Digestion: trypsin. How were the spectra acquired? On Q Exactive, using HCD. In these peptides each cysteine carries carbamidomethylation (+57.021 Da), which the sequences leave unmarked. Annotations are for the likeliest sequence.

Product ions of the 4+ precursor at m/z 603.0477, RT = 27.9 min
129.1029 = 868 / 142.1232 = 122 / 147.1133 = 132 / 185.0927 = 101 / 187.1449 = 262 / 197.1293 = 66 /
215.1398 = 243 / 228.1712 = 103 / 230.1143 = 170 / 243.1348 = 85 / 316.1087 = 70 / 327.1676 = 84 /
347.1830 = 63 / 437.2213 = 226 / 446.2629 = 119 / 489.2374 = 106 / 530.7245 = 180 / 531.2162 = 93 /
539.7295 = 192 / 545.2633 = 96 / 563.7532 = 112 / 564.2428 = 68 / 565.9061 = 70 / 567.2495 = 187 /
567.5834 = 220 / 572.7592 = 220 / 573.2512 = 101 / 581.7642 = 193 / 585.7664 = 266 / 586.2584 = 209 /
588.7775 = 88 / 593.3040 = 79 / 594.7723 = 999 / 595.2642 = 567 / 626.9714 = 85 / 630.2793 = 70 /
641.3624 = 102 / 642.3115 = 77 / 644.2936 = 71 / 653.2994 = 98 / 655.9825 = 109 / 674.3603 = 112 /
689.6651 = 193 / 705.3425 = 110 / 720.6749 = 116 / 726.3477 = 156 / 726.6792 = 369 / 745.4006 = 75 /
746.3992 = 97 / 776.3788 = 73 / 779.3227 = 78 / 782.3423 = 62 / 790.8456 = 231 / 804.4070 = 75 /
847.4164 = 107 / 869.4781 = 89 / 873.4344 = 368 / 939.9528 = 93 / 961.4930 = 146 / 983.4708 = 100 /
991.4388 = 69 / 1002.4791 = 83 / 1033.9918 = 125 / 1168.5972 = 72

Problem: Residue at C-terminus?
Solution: Lysine, written K.

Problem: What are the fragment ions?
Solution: 147.1133 (y1); 446.2629 (y4); 705.3425 (y7); 776.3788 (y8); 873.4344 (y9); 437.2213 (y9 2+); 1002.4791 (y10); 847.4164 (y16 2+); 939.9528 (y18 2+); 626.9714 (y18 3+); 983.4708 (y19 2+); 655.9825 (y19 3+); 1033.9918 (y20 2+); 689.6651 (y20 3+); 215.1398 (b2); 129.1029 (y1-H2O); 197.1293 (b2-H2O); 187.1449 (a2)

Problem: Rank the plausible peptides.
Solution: LTQTSGQSTHTHKEPASGDEGIK
Est. probability: 99%
Lower-ranked matches: n/a

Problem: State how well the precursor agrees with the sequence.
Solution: Using the theoretical m/z of 603.0465, one obtains an error of +2.0 ppm.

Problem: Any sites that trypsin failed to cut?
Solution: The missed-cleavage count is 1, with no cut after K13.